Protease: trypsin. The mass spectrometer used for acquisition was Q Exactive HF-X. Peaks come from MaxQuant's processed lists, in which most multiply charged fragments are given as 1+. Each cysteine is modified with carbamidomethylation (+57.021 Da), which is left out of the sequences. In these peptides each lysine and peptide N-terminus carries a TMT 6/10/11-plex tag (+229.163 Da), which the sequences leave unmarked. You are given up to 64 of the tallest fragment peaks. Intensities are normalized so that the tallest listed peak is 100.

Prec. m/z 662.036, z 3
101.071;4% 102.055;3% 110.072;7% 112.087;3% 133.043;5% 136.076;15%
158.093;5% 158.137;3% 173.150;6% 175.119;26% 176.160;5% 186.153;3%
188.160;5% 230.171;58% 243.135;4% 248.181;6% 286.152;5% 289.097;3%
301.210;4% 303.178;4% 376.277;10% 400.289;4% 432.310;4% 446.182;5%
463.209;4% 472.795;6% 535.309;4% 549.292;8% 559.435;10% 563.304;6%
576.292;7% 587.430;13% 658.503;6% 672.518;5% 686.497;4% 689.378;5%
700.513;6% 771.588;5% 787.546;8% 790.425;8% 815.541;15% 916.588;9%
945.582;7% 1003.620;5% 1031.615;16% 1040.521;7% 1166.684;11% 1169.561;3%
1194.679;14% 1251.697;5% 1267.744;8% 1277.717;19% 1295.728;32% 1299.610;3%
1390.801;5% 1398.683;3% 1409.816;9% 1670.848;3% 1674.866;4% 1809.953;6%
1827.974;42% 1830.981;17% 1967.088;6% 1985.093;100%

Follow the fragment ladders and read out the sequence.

Precursor at m/z 662.036 and 3+, hence neutral mass 1983.086 Da.

Beginning at water plus a proton (19.018), read the y ions from the C-terminus:
y1 175.119: +156.101 = R
y2 303.178: +128.059 = Q
y3 463.209: +160.031 = C(+57.02)
y4 576.292: +113.083 = L/I
y5 689.378: +113.086 = L/I
y6 790.425: +101.047 = T
y8 1040.521: +250.096 = a gap consistent with S + Y
y9 1169.561: +129.040 = E
Last y ion to whole peptide (MH+): 814.53 = a gap (residues unknown)

Here is the b series, read from the N-terminus and starting from a proton (1.007):
b1 587.430: +586.423 = K(+229.16) with the terminal +229.16
b2 686.497: +99.067 = V
b3 815.541: +129.044 = E
b5 1031.615: +216.074 = a gap consistent with D + T, or E + S
b6 1194.679: +163.064 = Y
b7 1295.728: +101.049 = T

Between the cleavages of b 1031.615 and y 1040.521, by the precursor mass: 87.04 = S

The sequence assigned to this spectrum is KVEESYTILCQR, and its computed mass is 1983.086 Da. Telling L from I takes more than these masses.

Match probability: 99%
Assignments: 101.071 is Q immonium, 102.055 is E immonium, 112.087 is R-NH3 immonium, 133.043 is C(cam) immonium, 136.076 is Y immonium, 158.093 is y1-NH3+, 175.119 is y1+, 230.171 is whole tag, 286.152 is y2-NH3+, 303.178 is y2+, 446.182 is y3-NH3+, 463.209 is y3+, 472.795 is b4++, 559.435 is a1+, 576.292 is y4+, 587.430 is b1+, 658.503 is a2+, 686.497 is b2+, 689.378 is y5+, 787.546 is a3+, 790.425 is y6+, 815.541 is b3+, 1003.620 is a5+, 1031.615 is b5+, 1040.521 is y8+, 1166.684 is a6+, 1169.561 is y9+, 1194.679 is b6+, 1277.717 is b7-H2O+, 1295.728 is b7+, 1390.801 is b8-H2O+